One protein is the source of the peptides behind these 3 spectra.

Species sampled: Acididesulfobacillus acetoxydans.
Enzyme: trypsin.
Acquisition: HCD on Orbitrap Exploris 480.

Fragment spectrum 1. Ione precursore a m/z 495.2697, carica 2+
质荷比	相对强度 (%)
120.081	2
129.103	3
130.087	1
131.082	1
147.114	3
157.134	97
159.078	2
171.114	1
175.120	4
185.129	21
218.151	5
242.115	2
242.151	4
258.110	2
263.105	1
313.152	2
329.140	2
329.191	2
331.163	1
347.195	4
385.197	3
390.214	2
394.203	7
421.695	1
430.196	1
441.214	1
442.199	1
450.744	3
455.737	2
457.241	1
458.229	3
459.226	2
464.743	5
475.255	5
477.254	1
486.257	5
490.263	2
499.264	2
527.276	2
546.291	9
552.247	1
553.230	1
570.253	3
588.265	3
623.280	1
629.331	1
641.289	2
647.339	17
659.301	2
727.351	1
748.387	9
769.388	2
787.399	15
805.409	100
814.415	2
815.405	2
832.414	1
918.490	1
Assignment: AIGTTAQEAK 99%
Marked peaks: 805.41 -> y_8, 157.13 -> a_2, 185.13 -> b_2, 647.34 -> y_6, 787.40 -> y_8-18, 748.39 -> y_7, 546.29 -> y_5, 394.20 -> y_8-18^2+, 475.26 -> y_4, 218.15 -> y_2, 347.20 -> y_3, 242.15 -> b_3, 450.74 -> y_9-18^2+, 129.10 -> y_1-18, 458.23 -> y_4-17, 147.11 -> y_1, 159.08 -> int GT, 258.11 -> int QE, 430.20 -> int TAQE, 331.16 -> int GTTA, 457.24 -> y_4-18, 131.08 -> int GT-28, 918.49 -> y_9, 629.33 -> y_6-18, 130.09 -> y_1-17, 171.11 -> int IG

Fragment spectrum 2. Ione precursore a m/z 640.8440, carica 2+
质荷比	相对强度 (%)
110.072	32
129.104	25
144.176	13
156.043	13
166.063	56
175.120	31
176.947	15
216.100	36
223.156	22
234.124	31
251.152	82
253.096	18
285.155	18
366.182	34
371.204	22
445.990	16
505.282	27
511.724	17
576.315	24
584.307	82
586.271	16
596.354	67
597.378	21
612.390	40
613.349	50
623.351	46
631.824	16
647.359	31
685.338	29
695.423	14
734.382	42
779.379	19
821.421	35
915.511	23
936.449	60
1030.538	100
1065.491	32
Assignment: IHDGYVPKHSK 99%
Marked peaks: 1030.54 -> y_9, 584.31 -> y_10^2+, 251.15 -> b_2, 596.35 -> y_5, 366.18 -> b_3, 110.07 -> H immonium, 685.34 -> b_6, 129.10 -> y_1-18, 915.51 -> y_8, 223.16 -> a_2, 371.20 -> y_3, 253.10 -> int HD, 586.27 -> b_5, 695.42 -> y_6
Another precursor seems to contribute: TNEDSSAAATASR/2 at m/z 640.79, with 175.12 -> y_1, 216.10 -> b_2, 576.32 -> y_6, 734.38 -> y_8, 821.42 -> y_9, 936.45 -> y_10, 1065.49 -> y_11

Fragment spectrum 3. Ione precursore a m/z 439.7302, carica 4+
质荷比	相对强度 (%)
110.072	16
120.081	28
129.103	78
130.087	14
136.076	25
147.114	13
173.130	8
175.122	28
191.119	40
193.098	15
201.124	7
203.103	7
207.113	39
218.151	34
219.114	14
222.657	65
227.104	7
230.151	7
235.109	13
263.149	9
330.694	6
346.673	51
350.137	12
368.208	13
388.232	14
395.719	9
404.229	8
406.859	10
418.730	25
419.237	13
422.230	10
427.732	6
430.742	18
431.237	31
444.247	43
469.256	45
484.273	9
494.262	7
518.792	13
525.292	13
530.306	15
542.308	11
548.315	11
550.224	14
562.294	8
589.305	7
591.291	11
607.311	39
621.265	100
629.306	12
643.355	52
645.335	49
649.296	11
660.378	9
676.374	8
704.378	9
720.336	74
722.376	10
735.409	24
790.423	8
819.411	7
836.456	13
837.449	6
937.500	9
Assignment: AYRDDVVTTKYPEAK 99%
Marked peaks: 621.27 -> b_5, 129.10 -> y_1-18, 720.34 -> b_6, 469.26 -> y_8^2+, 444.25 -> y_4, 207.11 -> a_2, 607.31 -> y_5, 218.15 -> y_2, 418.73 -> y_7^2+, 136.08 -> Y immonium, 735.41 -> y_6, 130.09 -> y_1-17, 518.79 -> y_9^2+, 836.46 -> y_7, 235.11 -> b_2, 147.11 -> y_1, 368.21 -> y_6^2+, 937.50 -> y_8, 562.29 -> y_14^3+, 201.12 -> y_2-17, 819.41 -> b_7, 230.15 -> int TK, 589.31 -> y_5-18, 494.26 -> int TTKY, 227.10 -> int PE, 203.10 -> int TT
Another precursor seems to contribute: SFDVQGAR/2 at m/z 440.22, with 175.12 -> y_1, 350.14 -> b_3, 431.24 -> y_4, 530.31 -> y_5, 645.34 -> y_6

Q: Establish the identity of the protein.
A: 3-methyl-2-oxobutanoate hydroxymethyltransferase (DEACI_0739, A0A8S0W6R3).

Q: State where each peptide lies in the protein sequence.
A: AIGTTAQEAK (159-168), IHDGYVPKHSK (228-238), AYRDDVVTTKYPEAK (253-267).

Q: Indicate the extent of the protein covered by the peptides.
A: Covered: 36 of 285 residues = 13%.